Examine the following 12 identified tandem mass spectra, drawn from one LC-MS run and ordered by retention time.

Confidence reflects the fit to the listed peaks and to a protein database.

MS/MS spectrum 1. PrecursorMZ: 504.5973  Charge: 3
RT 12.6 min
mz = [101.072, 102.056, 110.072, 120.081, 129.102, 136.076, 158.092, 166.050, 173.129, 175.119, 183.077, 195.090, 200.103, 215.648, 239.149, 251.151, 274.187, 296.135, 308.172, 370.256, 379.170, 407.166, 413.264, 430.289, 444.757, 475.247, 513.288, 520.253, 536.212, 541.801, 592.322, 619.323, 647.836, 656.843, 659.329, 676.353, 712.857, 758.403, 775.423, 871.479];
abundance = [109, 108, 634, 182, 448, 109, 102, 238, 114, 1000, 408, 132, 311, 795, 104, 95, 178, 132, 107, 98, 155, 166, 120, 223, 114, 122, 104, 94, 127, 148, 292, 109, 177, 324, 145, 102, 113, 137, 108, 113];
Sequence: AQETGHLVMDVRR
Estimated probability: 99%
Calculated monoisotopic mass: 1510.7674 Da | Bond coverage: 9 of 12 | From protein: LIM domain only protein 7 (LMO7, Q8WWI1) | Neutral mass: 1510.770 Da
Fragment ions: 101.072 -> imm(Q); 102.056 -> imm(E); 110.072 -> imm(H); 158.092 -> y1-NH3; 175.119 -> y1; 183.077 -> b2-NH3; 200.103 -> b2; 215.648 -> y3++; 251.151 -> int(HL); 296.135 -> int(TGH); 308.172 -> int(GHL); 413.264 -> y3-NH3; 430.289 -> y3; 444.757 -> y7++; 513.288 -> y8++; 541.801 -> y9++; 592.322 -> y10++; 647.836 -> y11-H2O++; 656.843 -> y11++; 659.329 -> y5-NH3; 676.353 -> y5; 758.403 -> y6-NH3; 775.423 -> y6; 871.479 -> y7-NH3

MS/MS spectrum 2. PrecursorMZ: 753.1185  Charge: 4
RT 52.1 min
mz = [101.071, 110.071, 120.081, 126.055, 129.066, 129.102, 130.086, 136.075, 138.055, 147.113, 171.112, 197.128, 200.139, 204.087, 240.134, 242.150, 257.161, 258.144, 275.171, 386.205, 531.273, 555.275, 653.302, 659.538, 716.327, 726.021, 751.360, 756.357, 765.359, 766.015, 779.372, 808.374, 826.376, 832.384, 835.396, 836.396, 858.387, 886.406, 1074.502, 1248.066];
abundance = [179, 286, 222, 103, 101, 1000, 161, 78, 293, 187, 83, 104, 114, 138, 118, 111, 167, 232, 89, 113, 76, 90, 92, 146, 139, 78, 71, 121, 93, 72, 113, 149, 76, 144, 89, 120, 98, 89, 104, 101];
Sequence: [Gln->pyro-Glu]-QLKSDSHGPKEDGGFRHSEAFEALQQK
Estimated probability: 90%
Calculated monoisotopic mass: 3008.4377 Da | Bond coverage: 11 of 26 | From protein: Cytoskeleton-associated protein 4 (CKAP4, Q07065) | Neutral mass: 3008.445 Da
Fragment ions: 101.071 -> imm(Q); 110.071 -> imm(H); 120.081 -> imm(F); 129.102 -> y1-H2O; 130.086 -> y1-NH3; 147.113 -> y1; 197.128 -> a2; 257.161 -> y2-H2O; 258.144 -> y2-NH3; 275.171 -> y2; 386.205 -> y3-NH3; 531.273 -> b10++; 555.275 -> b5; 653.302 -> b12++; 716.327 -> b20+++; 765.359 -> b21+++; 779.372 -> b7; 808.374 -> b22+++; 836.396 -> b8; 886.406 -> y24+++

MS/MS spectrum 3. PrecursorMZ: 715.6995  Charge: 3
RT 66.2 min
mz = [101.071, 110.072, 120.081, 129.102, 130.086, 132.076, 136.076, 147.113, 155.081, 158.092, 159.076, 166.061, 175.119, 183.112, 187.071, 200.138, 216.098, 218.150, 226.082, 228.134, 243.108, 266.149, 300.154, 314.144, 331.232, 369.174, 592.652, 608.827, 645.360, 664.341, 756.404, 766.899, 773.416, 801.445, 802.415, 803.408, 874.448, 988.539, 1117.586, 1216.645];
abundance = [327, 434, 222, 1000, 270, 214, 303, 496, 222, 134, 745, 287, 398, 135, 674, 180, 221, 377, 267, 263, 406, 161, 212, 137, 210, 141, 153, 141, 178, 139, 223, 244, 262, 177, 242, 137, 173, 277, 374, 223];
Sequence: DALNQATSQVESKQNAELAK
Estimated probability: 99%
Calculated monoisotopic mass: 2144.0709 Da | Bond coverage: 12 of 19 | From protein: Ribosome-binding protein 1 (RRBP1, Q9P2E9) | Neutral mass: 2144.077 Da
Fragment ions: 101.071 -> imm(Q); 129.102 -> y1-H2O; 130.086 -> y1-NH3; 147.113 -> y1; 159.076 -> a2; 187.071 -> b2; 200.138 -> y2-H2O; 216.098 -> int(SQ); 218.150 -> y2; 228.134 -> int(LN); 243.108 -> int(NQ); 300.154 -> b3; 314.144 -> int(NQA); 331.232 -> y3; 608.827 -> y11++; 645.360 -> y6; 664.341 -> y12-NH3++; 766.899 -> y14++; 773.416 -> y7; 802.415 -> y15++; 988.539 -> y9; 1117.586 -> y10; 1216.645 -> y11

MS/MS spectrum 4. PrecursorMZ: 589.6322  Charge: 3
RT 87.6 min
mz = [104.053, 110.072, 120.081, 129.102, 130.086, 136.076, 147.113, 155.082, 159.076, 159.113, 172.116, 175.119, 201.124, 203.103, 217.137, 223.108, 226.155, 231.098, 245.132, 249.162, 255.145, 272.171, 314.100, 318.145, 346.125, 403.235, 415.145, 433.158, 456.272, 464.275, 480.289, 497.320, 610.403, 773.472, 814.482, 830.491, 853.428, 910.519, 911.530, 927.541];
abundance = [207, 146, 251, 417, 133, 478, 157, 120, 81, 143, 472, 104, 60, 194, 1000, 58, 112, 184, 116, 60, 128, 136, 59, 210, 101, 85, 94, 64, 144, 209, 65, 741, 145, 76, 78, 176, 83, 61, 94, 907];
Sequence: MITEDSYPGYIPKPR
Estimated probability: 99%
Calculated monoisotopic mass: 1765.8709 Da | Bond coverage: 8 of 14 | From protein: Cell migration-inducing and hyaluronan-binding protein (CEMIP, Q8WUJ3) | Neutral mass: 1765.875 Da
Fragment ions: 104.053 -> imm(M); 136.076 -> imm(Y); 155.082 -> int(PG); 175.119 -> y1; 203.103 -> int(TE-CO); 217.137 -> a2; 226.155 -> int(PK); 231.098 -> int(TE); 245.132 -> b2; 249.162 -> y4++; 255.145 -> y2-NH3; 272.171 -> y2; 318.145 -> int(YPG); 346.125 -> int(TED); 433.158 -> int(TEDS); 464.275 -> y8++; 480.289 -> y4-NH3; 497.320 -> y4; 610.403 -> y5; 773.472 -> y6; 830.491 -> y7; 910.519 -> y8-NH3; 927.541 -> y8

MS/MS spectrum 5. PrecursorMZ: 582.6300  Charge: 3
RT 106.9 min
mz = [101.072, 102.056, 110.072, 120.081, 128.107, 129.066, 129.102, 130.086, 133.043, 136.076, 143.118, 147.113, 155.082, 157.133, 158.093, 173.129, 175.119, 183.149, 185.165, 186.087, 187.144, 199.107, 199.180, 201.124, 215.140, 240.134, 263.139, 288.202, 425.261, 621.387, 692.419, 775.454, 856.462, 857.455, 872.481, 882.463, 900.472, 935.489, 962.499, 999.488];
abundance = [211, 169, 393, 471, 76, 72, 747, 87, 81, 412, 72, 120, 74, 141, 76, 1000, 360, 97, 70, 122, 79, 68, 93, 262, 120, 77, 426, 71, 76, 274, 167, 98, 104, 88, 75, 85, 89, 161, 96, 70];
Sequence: TVGQFTLC[Carbamidomethyl]M[Oxidation]APVHLR
Estimated probability: 99%
Calculated monoisotopic mass: 1744.8753 Da | Bond coverage: 7 of 14 | From protein: Slit homolog 3 protein (SLIT3, O75094) | Neutral mass: 1744.868 Da
Fragment ions: 101.072 -> imm(Q); 110.072 -> imm(H); 120.081 -> imm(F); 133.043 -> imm(C(cam)); 158.093 -> y1-NH3; 173.129 -> a2; 175.119 -> y1; 186.087 -> int(GQ); 187.144 -> int(TL-CO); 201.124 -> b2; 215.140 -> int(TL); 240.134 -> b3-H2O; 288.202 -> y2; 425.261 -> y3; 621.387 -> y5; 692.419 -> y6; 775.454 -> y7-CH4SO; 935.489 -> y8-CH4SO; 999.488 -> y8

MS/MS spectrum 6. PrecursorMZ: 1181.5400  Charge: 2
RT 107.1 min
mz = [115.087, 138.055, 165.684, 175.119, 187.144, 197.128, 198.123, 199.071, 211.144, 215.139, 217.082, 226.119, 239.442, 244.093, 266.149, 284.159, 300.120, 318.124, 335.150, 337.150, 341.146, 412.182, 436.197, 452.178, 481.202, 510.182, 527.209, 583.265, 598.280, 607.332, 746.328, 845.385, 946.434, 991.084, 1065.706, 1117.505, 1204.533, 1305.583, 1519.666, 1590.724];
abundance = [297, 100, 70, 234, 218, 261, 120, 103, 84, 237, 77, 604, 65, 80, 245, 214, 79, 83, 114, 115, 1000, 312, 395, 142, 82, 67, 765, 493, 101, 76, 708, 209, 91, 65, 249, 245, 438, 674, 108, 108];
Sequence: ITSEPQDADVTSGNTVYFTC[Carbamidomethyl]R picked at isotope +1
Estimated probability: 90%
Calculated monoisotopic mass: 2360.0591 Da | Bond coverage: 13 of 20 | From protein: Peroxidasin homolog (PXDN, Q92626) | Neutral mass: 2361.065 Da (M+1 peak)
Fragment ions: 175.119 -> y1; 187.144 -> a2; 197.128 -> b2-H2O; 198.123 -> int(PQ-CO); 199.071 -> int(SE-H2O); 215.139 -> b2; 217.082 -> int(SE); 226.119 -> int(PQ); 244.093 -> int(QD); 284.159 -> b3-H2O; 318.124 -> y2-NH3; 335.150 -> y2; 341.146 -> int(PQD); 412.182 -> int(PQDA); 436.197 -> y3; 527.209 -> int(PQDAD); 583.265 -> y4; 746.328 -> y5; 845.385 -> y6; 946.434 -> y7; 1117.505 -> y9; 1204.533 -> y10; 1305.583 -> y11; 1519.666 -> y13; 1590.724 -> y14

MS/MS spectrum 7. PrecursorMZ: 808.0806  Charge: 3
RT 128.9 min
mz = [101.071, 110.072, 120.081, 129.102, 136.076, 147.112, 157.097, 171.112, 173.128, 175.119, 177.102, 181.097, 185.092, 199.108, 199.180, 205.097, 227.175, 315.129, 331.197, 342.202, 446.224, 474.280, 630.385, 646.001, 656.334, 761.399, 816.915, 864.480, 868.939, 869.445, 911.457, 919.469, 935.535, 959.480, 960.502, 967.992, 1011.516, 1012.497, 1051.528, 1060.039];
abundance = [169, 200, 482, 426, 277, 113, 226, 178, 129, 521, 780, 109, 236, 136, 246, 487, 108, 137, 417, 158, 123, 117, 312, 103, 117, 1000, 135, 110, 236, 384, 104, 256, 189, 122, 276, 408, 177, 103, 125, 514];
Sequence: GFVPSPTSQPGGHESLVDRWIR
Estimated probability: 90%
Calculated monoisotopic mass: 2421.2189 Da | Bond coverage: 10 of 21 | From protein: Valine--tRNA ligase (VARS1, P26640) | Neutral mass: 2421.220 Da
Fragment ions: 101.071 -> imm(Q); 110.072 -> imm(H); 120.081 -> imm(F); 157.097 -> int(PS-CO); 171.112 -> int(PT-CO); 175.119 -> y1; 177.102 -> a2; 181.097 -> int(PT-H2O); 185.092 -> int(PS); 199.108 -> int(PT); 205.097 -> b2; 474.280 -> y3; 630.385 -> y4; 761.399 -> y13++; 816.915 -> y14-NH3++; 868.939 -> y15++; 869.445 -> y15++ M+1; 919.469 -> y16++; 959.480 -> y17-NH3++; 967.992 -> y17++; 1011.516 -> y18++; 1051.528 -> y19-NH3++; 1060.039 -> y19++

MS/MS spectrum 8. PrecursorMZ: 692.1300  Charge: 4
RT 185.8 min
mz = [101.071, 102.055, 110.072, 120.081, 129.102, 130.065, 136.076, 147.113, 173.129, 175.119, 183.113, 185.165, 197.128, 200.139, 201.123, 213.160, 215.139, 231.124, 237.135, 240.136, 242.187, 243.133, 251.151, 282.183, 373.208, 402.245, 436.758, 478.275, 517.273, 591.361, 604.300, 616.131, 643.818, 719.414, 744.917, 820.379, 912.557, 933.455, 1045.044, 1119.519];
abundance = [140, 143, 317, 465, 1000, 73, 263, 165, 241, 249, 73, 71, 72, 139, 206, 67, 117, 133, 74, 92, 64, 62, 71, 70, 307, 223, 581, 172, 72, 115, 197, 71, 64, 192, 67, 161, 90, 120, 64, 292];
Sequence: VTVKHLEEIVEKLKGELESSDQVR
Estimated probability: 90%
Calculated monoisotopic mass: 2764.4971 Da | Bond coverage: 8 of 23 | From protein: Ribosome-binding protein 1 (RRBP1, Q9P2E9) | Neutral mass: 2764.491 Da
Fragment ions: 101.071 -> imm(Q); 102.055 -> imm(E); 110.072 -> imm(H); 173.129 -> a2; 175.119 -> y1; 183.113 -> b2-H2O; 201.123 -> b2; 282.183 -> b3-H2O; 402.245 -> y3; 517.273 -> y4; 604.300 -> y5; 820.379 -> y7; 933.455 -> y8; 1119.519 -> y10

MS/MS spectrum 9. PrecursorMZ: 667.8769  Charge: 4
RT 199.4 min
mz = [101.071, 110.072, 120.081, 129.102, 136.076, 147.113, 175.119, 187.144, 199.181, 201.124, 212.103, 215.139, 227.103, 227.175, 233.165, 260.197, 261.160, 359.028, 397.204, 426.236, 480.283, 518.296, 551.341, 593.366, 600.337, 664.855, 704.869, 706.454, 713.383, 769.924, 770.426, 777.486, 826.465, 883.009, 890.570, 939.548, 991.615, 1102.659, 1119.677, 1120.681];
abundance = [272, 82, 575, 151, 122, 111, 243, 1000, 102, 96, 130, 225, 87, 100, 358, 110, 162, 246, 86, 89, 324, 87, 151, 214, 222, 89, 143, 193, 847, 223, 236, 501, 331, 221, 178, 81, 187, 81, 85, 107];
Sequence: FLLSDQSLLLLPEYHQRVEVLR
Estimated probability: 90%
Calculated monoisotopic mass: 2667.4748 Da | Bond coverage: 9 of 21 | From protein: Superkiller complex protein 2 (SKIC2, Q15477) | Neutral mass: 2667.478 Da
Fragment ions: 101.071 -> imm(Q); 110.072 -> imm(H); 120.081 -> imm(F); 136.076 -> imm(Y); 175.119 -> y1; 199.181 -> int(LL-CO); 201.124 -> int(LS); 227.103 -> int(PE); 227.175 -> int(LL); 233.165 -> a2; 261.160 -> b2; 600.337 -> y9++; 664.855 -> y10++; 704.869 -> y11-NH3++; 713.383 -> y11++; 769.924 -> y12++; 770.426 -> y12++ M+1; 826.465 -> y13++; 883.009 -> y14++; 939.548 -> y15++
Probably mixed in: TLQTIALLGYLK (2+), giving 147.113 -> y1; 215.139 -> b2; 260.197 -> y2; 480.283 -> y4; 593.366 -> y5; 706.454 -> y6; 777.486 -> y7; 890.570 -> y8; 991.615 -> y9; 1119.677 -> y10

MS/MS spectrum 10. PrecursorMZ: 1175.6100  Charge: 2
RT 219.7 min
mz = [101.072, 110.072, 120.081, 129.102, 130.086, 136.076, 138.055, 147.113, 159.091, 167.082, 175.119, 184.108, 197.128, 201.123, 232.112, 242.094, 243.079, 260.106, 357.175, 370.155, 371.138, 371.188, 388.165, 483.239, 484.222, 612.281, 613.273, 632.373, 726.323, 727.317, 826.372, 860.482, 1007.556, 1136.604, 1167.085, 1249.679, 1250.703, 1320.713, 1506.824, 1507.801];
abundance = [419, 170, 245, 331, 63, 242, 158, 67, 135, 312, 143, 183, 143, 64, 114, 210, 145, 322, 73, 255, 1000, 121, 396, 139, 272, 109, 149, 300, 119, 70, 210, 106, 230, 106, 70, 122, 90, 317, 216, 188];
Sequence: QMQLENVSVALEFLDRESIK picked at isotope +1
Estimated probability: 90%
Calculated monoisotopic mass: 2348.2046 Da | Bond coverage: 10 of 19 | Neutral mass: 2349.205 Da (M+1 peak)
Fragment ions: 101.072 -> a1; 120.081 -> imm(F); 129.102 -> y1-H2O; 130.086 -> y1-NH3; 147.113 -> y1; 201.123 -> int(SI); 232.112 -> a2; 242.094 -> b2-H2O; 243.079 -> b2-NH3; 260.106 -> b2; 357.175 -> int(LEN); 370.155 -> b3-H2O; 371.138 -> b3-NH3; 388.165 -> b3; 483.239 -> b4-H2O; 484.222 -> b4-NH3; 612.281 -> b5-H2O; 613.273 -> b5-NH3; 632.373 -> y5; 726.323 -> b6-H2O; 727.317 -> b6-NH3; 826.372 -> b7-NH3; 860.482 -> y7; 1007.556 -> y8; 1136.604 -> y9; 1249.679 -> y10; 1320.713 -> y11; 1506.824 -> y13

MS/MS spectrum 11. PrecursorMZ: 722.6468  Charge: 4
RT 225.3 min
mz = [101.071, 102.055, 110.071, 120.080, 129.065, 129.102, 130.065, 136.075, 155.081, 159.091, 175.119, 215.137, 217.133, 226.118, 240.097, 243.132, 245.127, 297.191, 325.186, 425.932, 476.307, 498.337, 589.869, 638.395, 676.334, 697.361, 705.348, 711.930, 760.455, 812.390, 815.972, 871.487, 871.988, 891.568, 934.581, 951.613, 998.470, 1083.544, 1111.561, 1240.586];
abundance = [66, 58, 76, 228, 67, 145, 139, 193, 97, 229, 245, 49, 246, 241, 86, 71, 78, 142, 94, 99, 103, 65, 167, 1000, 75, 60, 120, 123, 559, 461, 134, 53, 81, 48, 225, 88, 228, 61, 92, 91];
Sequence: YRTYLDWLEQPFPGAVPSLRPLLR
Estimated probability: 99%
Calculated monoisotopic mass: 2886.5545 Da | Bond coverage: 12 of 23 | From protein: Membrane-bound acylglycerophosphatidylinositol O-acyltransferase MBOAT7 (MBOAT7, Q96N66) | Neutral mass: 2886.558 Da
Fragment ions: 101.071 -> imm(Q); 102.055 -> imm(E); 120.080 -> imm(F); 129.065 -> int(GA); 136.075 -> imm(Y); 155.081 -> int(PG); 159.091 -> imm(W); 175.119 -> y1; 215.137 -> int(LE-CO); 217.133 -> int(PF-CO); 226.118 -> int(QP); 243.132 -> int(LE); 245.127 -> int(PF); 325.186 -> int(PGAV); 425.932 -> y12+++; 476.307 -> y8++; 498.337 -> y4; 589.869 -> y11++; 638.395 -> y12++; 697.361 -> b5; 711.930 -> y13++; 760.455 -> y14++; 812.390 -> b6; 815.972 -> y15-NH3++; 934.581 -> y8-NH3; 951.613 -> y8; 998.470 -> b7; 1111.561 -> b8; 1240.586 -> b9

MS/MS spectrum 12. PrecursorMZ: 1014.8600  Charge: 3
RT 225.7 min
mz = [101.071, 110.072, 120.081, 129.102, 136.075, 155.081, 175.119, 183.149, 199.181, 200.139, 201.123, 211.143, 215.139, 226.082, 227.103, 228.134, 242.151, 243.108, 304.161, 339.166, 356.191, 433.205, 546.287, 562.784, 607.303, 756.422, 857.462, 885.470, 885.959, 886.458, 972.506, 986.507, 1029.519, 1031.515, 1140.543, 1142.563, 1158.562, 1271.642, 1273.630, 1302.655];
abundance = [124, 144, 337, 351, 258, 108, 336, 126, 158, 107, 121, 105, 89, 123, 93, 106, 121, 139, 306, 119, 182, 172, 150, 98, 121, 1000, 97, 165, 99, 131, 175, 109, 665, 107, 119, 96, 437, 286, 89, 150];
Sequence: KADLNTITESSAALQNLIEGSEPILEER picked at isotope +1
Estimated probability: 85%
Calculated monoisotopic mass: 3040.5564 Da | Bond coverage: 14 of 27 | From protein: Utrophin (UTRN, P46939) | Neutral mass: 3041.558 Da (M+1 peak)
Fragment ions: 101.071 -> imm(Q); 175.119 -> y1; 183.149 -> int(PI-CO); 200.139 -> b2; 211.143 -> int(PI); 215.139 -> int(TI); 227.103 -> int(EP); 228.134 -> int(LN); 242.151 -> int(LQ); 243.108 -> int(QN); 304.161 -> y2; 356.191 -> int(LQN); 433.205 -> y3; 546.287 -> y4; 607.303 -> b12-H2O++; 756.422 -> b7; 857.462 -> b8; 885.470 -> y7; 885.959 -> b17++; 886.458 -> b17++ M+1; 972.506 -> y8; 986.507 -> b9; 1029.519 -> y9; 1140.543 -> y10-H2O; 1142.563 -> b11-H2O; 1158.562 -> y10; 1271.642 -> y11; 1302.655 -> b13

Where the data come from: The sample analysed here came from Homo sapiens. Recorded for this sample: material: fibroblast cells; treatment: interleukin 1-beta; extract: nuclear protein fraction; method: data-dependent LC-MS/MS, Q Exactive, label-free. Peptides were produced with trypsin as the protease. MS/MS fragmentation: HCD.